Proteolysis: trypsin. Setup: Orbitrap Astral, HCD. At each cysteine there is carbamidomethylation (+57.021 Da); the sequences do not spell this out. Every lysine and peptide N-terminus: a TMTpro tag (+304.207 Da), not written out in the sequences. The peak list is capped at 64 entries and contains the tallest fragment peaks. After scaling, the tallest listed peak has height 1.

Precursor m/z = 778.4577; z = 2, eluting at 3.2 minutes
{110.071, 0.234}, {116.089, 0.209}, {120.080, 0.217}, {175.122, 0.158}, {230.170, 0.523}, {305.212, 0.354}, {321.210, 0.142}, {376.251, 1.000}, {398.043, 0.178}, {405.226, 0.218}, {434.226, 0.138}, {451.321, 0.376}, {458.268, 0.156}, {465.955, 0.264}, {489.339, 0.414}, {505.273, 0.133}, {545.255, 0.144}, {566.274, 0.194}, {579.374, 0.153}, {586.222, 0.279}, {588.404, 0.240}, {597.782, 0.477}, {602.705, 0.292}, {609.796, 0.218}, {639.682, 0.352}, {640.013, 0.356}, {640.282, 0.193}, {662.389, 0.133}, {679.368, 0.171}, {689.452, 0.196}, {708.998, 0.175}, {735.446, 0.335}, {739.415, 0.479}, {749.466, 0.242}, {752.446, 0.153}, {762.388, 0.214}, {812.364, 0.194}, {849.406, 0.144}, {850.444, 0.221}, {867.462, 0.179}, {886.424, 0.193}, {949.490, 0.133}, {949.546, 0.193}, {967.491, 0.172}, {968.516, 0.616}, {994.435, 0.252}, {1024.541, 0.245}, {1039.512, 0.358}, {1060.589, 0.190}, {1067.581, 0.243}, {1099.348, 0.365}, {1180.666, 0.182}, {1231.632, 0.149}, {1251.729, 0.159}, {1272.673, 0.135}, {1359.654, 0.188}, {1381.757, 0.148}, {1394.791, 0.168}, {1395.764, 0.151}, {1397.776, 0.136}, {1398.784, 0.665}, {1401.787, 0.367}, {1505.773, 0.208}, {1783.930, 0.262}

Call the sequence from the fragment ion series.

Precursor neutral mass is 1554.901 Da (m/z 778.4577, charge state 2+).

Series: y; read from: C-terminus; start: water plus a proton (19.018):
y1 451.321: +432.303 = K(+304.21)
y2 579.374: +128.053 = Q
y3 739.415: +160.041 = C(+57.02)
y4 867.462: +128.047 = Q
y5 968.516: +101.054 = T
y6 1067.581: +99.065 = V
y7 1180.666: +113.085 = L/I
Going from the last y ion to the whole peptide (MH+): 375.24 = A with the terminal +304.21

b series from the N-terminal end, starting value H+ (1.007):
b1 376.251: +375.244 = A with the terminal +304.21
b2 489.339: +113.088 = L/I
b3 588.404: +99.065 = V
b4 689.452: +101.048 = T

The peptide assignment is ALVTQCQK, for which the calculated mass is 1554.905 Da. Telling L from I takes more than these masses.

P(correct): 99%
Labelled peaks:
b1 376.251
y5 968.516
y3 739.415
b2 489.339
y1 451.321
cleaved tag 305.212
y6 1067.581
b3 588.404
y4-NH3 850.444
b4 689.452
y7 1180.666
y4 867.462
y2 579.374